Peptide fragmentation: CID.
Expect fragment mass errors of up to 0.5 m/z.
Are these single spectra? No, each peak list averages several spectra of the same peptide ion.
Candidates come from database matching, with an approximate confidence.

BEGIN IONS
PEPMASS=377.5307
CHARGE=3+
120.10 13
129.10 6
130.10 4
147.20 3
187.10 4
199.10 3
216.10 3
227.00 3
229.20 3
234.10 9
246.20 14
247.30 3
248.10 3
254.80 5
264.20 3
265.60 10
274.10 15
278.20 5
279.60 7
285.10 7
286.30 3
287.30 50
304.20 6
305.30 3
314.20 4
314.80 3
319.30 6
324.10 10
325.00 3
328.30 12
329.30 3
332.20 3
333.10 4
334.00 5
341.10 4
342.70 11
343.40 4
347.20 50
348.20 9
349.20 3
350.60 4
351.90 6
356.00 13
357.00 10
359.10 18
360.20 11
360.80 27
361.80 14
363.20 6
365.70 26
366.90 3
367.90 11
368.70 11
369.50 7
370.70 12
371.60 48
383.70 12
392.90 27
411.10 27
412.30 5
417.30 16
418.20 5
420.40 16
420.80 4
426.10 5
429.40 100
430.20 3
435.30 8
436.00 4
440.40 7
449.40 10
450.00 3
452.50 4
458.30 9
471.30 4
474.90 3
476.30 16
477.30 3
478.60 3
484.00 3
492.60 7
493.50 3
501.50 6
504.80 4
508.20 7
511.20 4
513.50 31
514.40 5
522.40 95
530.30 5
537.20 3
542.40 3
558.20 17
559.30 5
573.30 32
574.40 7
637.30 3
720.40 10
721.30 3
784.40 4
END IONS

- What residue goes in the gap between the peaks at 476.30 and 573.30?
  A difference of 97.00 is observed; it matches proline (P), residue mass 97.05.

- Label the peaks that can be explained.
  {"imm. F": 120.10, "y2": 274.10, "b6++": 287.30, "y5++": 328.30, "b7++": 360.80, "y3": 411.10, "y3 M+1": 412.30, "b8-H2O++": 420.40, "b8++": 429.40, "b5": 476.30, "b5 M+1": 477.30, "y4": 558.20, "y4 M+1": 559.30, "b6": 573.30, "b6 M+1": 574.40, "b7": 720.40, "b7 M+1": 721.30}

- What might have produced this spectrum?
  1. TLACSPFHVR - 0.99

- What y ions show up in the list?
  y2, y3, y4 and y5.